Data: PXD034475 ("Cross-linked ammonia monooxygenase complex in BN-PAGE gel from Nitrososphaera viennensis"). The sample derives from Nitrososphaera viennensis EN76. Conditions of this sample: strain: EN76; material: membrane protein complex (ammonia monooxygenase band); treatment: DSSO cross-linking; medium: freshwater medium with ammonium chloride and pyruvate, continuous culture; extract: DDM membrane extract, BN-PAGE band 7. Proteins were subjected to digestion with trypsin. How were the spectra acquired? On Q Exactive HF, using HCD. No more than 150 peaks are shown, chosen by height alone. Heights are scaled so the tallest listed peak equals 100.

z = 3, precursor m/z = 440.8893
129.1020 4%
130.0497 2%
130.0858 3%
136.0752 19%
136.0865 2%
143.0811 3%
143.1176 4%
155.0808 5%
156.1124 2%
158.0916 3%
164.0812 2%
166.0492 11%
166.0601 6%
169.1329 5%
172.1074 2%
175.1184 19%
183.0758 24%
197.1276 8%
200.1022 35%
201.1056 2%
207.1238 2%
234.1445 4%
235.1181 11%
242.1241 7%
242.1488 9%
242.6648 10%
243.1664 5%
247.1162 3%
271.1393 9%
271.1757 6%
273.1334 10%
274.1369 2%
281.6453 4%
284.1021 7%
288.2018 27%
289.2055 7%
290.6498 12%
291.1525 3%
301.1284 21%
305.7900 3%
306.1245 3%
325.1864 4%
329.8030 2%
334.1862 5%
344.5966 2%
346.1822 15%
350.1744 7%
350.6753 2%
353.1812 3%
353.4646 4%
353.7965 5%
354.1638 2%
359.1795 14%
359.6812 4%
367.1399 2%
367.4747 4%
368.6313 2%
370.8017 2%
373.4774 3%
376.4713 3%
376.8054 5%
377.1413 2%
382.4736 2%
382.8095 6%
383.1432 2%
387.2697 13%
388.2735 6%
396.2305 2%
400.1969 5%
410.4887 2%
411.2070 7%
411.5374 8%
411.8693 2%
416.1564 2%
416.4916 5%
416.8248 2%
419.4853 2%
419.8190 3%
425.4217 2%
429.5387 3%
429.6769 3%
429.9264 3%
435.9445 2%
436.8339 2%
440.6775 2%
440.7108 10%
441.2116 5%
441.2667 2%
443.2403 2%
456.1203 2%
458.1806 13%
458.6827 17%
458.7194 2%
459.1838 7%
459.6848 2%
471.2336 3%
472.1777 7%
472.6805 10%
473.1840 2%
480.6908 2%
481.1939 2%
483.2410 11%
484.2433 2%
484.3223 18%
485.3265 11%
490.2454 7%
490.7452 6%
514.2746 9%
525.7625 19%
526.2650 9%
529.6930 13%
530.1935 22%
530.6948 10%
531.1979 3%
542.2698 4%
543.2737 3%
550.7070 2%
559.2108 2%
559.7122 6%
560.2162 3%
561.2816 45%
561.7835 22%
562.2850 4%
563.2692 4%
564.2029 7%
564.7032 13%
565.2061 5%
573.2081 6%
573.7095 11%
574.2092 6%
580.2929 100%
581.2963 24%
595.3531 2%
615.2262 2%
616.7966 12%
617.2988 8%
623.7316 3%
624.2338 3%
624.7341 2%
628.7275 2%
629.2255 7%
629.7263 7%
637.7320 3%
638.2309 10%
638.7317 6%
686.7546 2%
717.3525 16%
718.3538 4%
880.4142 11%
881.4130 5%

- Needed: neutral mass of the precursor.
  It comes to 1319.646 Da, via (m/z − 1.00728) × 3.

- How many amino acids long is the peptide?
  Peptide length = 13 residues.

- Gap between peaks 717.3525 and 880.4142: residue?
  The peaks are 163.0617 apart, matching tyrosine (Y) with residue mass 163.0633.

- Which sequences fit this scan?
  AQAAVYHPHGGGR (0.99)

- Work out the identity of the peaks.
  immonium Y at 136.0752, int AA at 143.0811, y1-NH3 at 158.0916, a2 at 172.1074, y1 at 175.1184, b2-NH3 at 183.0758, b2 at 200.1022, b2 isotope at 201.1056, int HP-CO at 207.1238, int HP at 235.1181, y5 2+ at 242.1241, int AAV at 242.1488, b3 at 271.1393, int YH-CO at 273.1334, int YH-CO isotope at 274.1369, y6 2+ at 290.6498, y6 2+ isotope at 291.1525, int YH at 301.1284, y4 at 346.1822, y7 2+ at 359.1795, y7 2+ isotope at 359.6812, int VYH at 400.1969, int AVYH at 471.2336, y5 at 483.2410, y5 isotope at 484.2433, y9 2+ at 490.2454, y9 2+ isotope at 490.7452, y10 2+ at 525.7625, y10 2+ isotope at 526.2650, y11 2+ at 561.2816, y11 2+ isotope at 561.7835, y11 2+ 2nd isotope at 562.2850, y6-NH3 at 563.2692, y6 at 580.2929, y6 isotope at 581.2963, y12-NH3 2+ at 616.7966, y12-NH3 2+ isotope at 617.2988, y7 at 717.3525, y7 isotope at 718.3538, y8 at 880.4142, y8 isotope at 881.4130

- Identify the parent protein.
  Large ribosomal subunit protein uL2 (rpl2p, A0A060HNR3), residues 194 to 206.